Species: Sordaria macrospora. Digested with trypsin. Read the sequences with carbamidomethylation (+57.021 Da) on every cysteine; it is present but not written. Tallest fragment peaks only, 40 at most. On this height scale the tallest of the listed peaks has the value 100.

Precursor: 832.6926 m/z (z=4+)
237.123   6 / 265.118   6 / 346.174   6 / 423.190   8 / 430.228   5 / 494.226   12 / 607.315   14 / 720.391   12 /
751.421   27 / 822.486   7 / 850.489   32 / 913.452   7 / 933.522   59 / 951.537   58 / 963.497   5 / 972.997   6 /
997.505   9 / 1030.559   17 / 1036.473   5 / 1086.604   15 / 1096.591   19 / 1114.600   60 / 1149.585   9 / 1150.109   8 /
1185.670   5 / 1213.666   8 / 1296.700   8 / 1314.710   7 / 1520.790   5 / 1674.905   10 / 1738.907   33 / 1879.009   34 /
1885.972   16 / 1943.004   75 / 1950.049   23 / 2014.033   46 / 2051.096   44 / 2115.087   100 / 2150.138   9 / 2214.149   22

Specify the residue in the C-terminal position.
Lysine, K.

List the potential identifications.
AQNRPALVTYVTAGFPRPEQTPNVLLAM(+15.99)EK 99%

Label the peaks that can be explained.
237.123: TY-CO internal
265.118: TY internal
423.190: y3
430.228: y4-CH4SO
494.226: y4
607.315: y5
720.391: y6
751.421: b7
850.489: b8
951.537: b9
963.497: y17-NH3^2
1030.559: y9
1086.604: a10
1096.591: b10-H2O
1114.600: b10
1149.585: b21^2
1185.670: a11
1213.666: b11
1296.700: b12-H2O
1314.710: b12
1674.905: y15-CH4SO
1738.907: y15
1879.009: y17-CH4SO
1885.972: y16
1943.004: y17
1950.049: y18-CH4SO
2014.033: y18
2051.096: b19-H2O
2115.087: y19
2214.149: y20

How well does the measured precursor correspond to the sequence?
The mass error is -1.0 ppm, as the calculated m/z is 832.6934.